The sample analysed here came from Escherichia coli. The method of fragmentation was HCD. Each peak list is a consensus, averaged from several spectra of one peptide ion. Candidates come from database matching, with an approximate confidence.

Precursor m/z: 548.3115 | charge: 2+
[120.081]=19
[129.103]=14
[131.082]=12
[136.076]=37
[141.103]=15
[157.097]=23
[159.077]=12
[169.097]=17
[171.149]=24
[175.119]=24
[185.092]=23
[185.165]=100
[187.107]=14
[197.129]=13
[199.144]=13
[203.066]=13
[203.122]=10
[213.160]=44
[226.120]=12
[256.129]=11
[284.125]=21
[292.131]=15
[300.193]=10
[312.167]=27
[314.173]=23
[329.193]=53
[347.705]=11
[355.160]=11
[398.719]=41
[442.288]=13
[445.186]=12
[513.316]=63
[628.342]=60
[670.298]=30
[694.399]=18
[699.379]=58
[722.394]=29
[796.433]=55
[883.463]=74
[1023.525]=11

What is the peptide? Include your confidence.
  LVSPADALPGR (99%)

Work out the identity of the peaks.
141.103 [int(PA-CO)], 157.097 [int(SP-CO)], 169.097 [int(PA)], 175.119 [y1], 185.092 [int(SP)], 185.165 [a2], 187.107 [int(VS)], 213.160 [b2], 256.129 [int(SPA)], 284.125 [int(PAD)], 300.193 [b3], 312.167 [y3-NH3], 329.193 [y3], 355.160 [int(PADA)], 398.719 [y8 2+], 513.316 [y5], 628.342 [y6], 699.379 [y7], 796.433 [y8], 883.463 [y9]

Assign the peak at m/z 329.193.
The ion observed at m/z 329.193 is y3. It represents the last 3 residues (PGR), charge 1+.

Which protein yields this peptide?
Peptide methionine sulfoxide reductase MsrA (msrA, P0A744), residues 9 to 19.

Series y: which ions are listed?
y1, y3, y5, y6, y7, y8 and y9.

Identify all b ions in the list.
b2 and b3.